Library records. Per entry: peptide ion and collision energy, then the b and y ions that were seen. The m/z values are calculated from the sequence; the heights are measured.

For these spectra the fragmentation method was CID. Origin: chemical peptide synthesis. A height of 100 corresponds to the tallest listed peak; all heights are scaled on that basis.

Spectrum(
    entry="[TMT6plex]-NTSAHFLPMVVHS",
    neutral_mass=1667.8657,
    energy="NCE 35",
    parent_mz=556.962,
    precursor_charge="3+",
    mz_values=[243.109,335.173,342.177,370.698,441.246,444.232,445.261,465.249,500.774,532.293,533.779,549.301,572.286,603.330,614.821,663.337,664.355,669.339,713.889,740.389,782.423,887.457,929.491,1000.541],
    intensity_values=[9,2,2,66,2,100,9,2,53,6,6,4,2,26,15,4,43,53,64,9,17,2,11,9],
    label=["y2","y6 2+","y3","b5 2+","y4","b6 2+","b2","y8 2+","b7 2+","b3","y9 2+","b8 2+","y5","b4","b9 2+","y12 2+","b10 2+","y6","b11 2+","b5","y7","b6","y8","b7"]
)

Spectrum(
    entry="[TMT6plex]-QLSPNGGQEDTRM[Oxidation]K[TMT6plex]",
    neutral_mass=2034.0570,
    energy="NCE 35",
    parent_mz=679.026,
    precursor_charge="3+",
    mz_values=[358.229,390.734,471.313,558.345,633.819,739.367,782.883,839.425,1255.612],
    intensity_values=[100,57,14,29,14,14,14,29,43],
    label=["b1","y4 2+","b2","b3","y9 2+","y11 2+","y12 2+","y13 2+","b10"]
)

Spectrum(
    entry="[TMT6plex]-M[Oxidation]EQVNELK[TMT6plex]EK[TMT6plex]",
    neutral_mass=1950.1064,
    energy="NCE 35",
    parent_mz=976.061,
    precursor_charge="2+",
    mz_values=[376.276,377.206,505.318,506.248,552.855,609.877,634.307,659.411,723.440,733.375,787.961,847.418,862.576,1089.545,1104.703,1218.746,1317.814,1445.873,1446.803,1574.915,1575.845],
    intensity_values=[75,19,58,22,3,18,31,18,67,35,100,49,86,18,33,81,61,99,44,39,67],
    label=["y1","b1","y2","b2","y5 2+","y6 2+","b3","y7 2+","y8 2+","b4","y9 2+","b5","y3","b7","y5","y6","y7","y8","b8","y9","b9"]
)

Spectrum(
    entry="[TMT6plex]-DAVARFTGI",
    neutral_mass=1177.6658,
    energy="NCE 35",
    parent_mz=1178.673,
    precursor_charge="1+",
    mz_values=[416.234,515.303,586.340,742.441,763.446,834.483,990.557,1047.578],
    intensity_values=[2,4,3,4,1,100,1,4],
    label=["b2","b3","b4","b5","y7","y8","b7","b8"]
)

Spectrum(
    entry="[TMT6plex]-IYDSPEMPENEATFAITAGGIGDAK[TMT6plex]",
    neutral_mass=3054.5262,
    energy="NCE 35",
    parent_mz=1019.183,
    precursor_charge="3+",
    mz_values=[343.254,376.276,447.313,506.318,562.340,601.851,619.361,621.345,708.377,732.445,789.467,846.488,917.525,934.472,947.491,996.018,1061.538,1065.512,1126.059,1131.657,1162.565,1202.694,1218.102,1291.608,1450.810,1534.693,1605.730,1706.778,1853.847,1924.884],
    intensity_values=[6,34,46,3,49,14,89,9,14,23,63,100,26,14,6,6,26,69,3,9,69,9,3,14,9,6,6,3,9,6],
    label=["b1","y1","y2","b2","y3","y11 2+","y4","b3","b4","y5","y6","y7","y8","b6","y17 2+","y18 2+","y19 2+","b7","y20 2+","y10","b8","y11","y22 2+","b9","y13","b11","b12","b13","b14","b15"]
)

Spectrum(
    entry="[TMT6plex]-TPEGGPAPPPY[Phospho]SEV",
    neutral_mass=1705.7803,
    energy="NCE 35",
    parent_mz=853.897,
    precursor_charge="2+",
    mz_values=[331.218,557.313,614.335,671.356,674.243,771.296,839.446,868.349,936.499,1033.552,1036.439,1093.460,1150.482,1373.634,1376.577,1460.666],
    intensity_values=[1,3,2,1,3,6,100,100,4,1,1,1,3,2,2,1],
    label=["b1","b3","b4","b5","y5","y6","b7","y7","b8","b9","y9","y10","y11","b11","y13","b12"]
)

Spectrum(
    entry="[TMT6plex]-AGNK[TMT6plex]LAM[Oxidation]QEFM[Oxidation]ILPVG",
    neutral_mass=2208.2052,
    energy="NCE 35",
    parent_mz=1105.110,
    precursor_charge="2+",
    mz_values=[709.397,782.932,792.432,856.449,912.991,942.614,969.533,1013.651,1018.060,1067.594,1417.787,1564.856,1824.975,1938.059],
    intensity_values=[3,7,3,14,52,1,100,2,1,12,1,1,1,2],
    label=["b9 2+","b10 2+","y7","b11 2+","b12 2+","b5","b13 2+","b6","b14 2+","b15 2+","b9","b10","b12","b13"]
)

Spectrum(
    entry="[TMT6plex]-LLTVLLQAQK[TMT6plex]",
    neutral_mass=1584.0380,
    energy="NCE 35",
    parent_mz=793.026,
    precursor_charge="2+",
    mz_values=[343.254,376.276,456.338,465.303,504.334,514.837,557.386,565.361,575.371,621.903,656.454,703.430,769.539,816.514,882.623,929.598,1010.681,1028.667,1081.718,1129.714,1209.777,1242.798],
    intensity_values=[51,61,48,5,35,4,50,16,63,5,70,79,100,79,62,87,48,37,15,46,9,46],
    label=["b1","y1","b2","y6 2+","y2","y7 2+","b3","y8 2+","y3","y9 2+","b4","y4","b5","y5","b6","y6","b7","y7","b8","y8","b9","y9"]
)

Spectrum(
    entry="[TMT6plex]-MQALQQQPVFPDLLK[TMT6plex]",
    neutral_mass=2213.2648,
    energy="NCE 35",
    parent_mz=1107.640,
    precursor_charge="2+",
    mz_values=[361.211,376.276,489.360,560.306,602.444,673.390,717.471,801.449,814.524,929.508,961.592,1057.566,1060.660,1154.619,1157.713,1253.687,1285.772,1400.756,1413.830,1541.889,1612.835,1654.973,1726.010,1839.004,1854.069],
    intensity_values=[4,10,22,20,39,25,4,34,67,40,36,83,4,3,100,26,7,36,8,7,17,7,7,7,2],
    label=["b1","y1","y2","b3","y3","b4","y4","b5","y5","b6","y6","b7","y7","b8","y8","b9","y9","b10","y10","y11","b12","y12","y13","b14","y14"]
)

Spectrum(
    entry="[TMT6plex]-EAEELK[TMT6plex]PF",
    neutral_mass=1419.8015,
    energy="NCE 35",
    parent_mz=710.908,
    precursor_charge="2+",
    mz_values=[430.250,431.765,531.805,559.292,579.842,620.397,628.369,688.335,733.481,862.524,991.566],
    intensity_values=[35,7,20,51,2,2,76,100,99,27,25],
    label=["b2","y5 2+","y7 2+","b3","b6 2+","y3","b7 2+","b4","y4","y5","y6"]
)

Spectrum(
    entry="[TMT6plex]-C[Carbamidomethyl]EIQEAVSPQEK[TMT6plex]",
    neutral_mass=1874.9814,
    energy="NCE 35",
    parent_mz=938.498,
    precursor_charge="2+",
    mz_values=[376.276,390.201,505.318,519.243,632.328,633.377,730.430,760.386,817.462,889.429,916.530,960.466,987.567,1059.534,1116.610,1146.566,1244.668,1357.752,1371.678,1486.795,1500.720],
    intensity_values=[20,12,13,31,20,14,87,26,100,56,32,51,38,66,19,42,14,11,4,4,8],
    label=["y1","b1","y2","b2","b3","y3","y4","b4","y5","b5","y6","b6","y7","b7","y8","b8","y9","y10","b10","y11","b11"]
)

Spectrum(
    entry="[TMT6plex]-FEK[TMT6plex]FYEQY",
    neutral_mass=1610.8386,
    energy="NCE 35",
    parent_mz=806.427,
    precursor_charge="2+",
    mz_values=[377.239,506.281,553.790,587.339,602.246,618.311,651.860,715.890,749.314,863.539,1010.608,1106.572,1173.671,1235.615,1302.714],
    intensity_values=[5,26,1,29,2,5,100,97,2,4,6,12,6,7,10],
    label=["b1","b2","y6 2+","b5 2+","y4","y7 2+","b6 2+","b7 2+","y5","b3","b4","y6","b5","y7","b6"]
)

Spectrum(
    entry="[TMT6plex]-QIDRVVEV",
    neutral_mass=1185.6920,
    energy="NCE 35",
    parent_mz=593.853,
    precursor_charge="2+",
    mz_values=[247.129,301.187,346.197,358.229,371.724,415.243,421.258,470.793,471.313,535.314,586.340,601.367,716.394,742.441,829.478,841.509,940.578],
    intensity_values=[3,6,1,12,14,1,5,13,37,100,77,29,5,1,13,3,21],
    label=["y2","y5 2+","y3","b1","b4 2+","y7 2+","b5 2+","b6 2+","b2","b7 2+","b3","y5","y6","b4","y7","b5","b6"]
)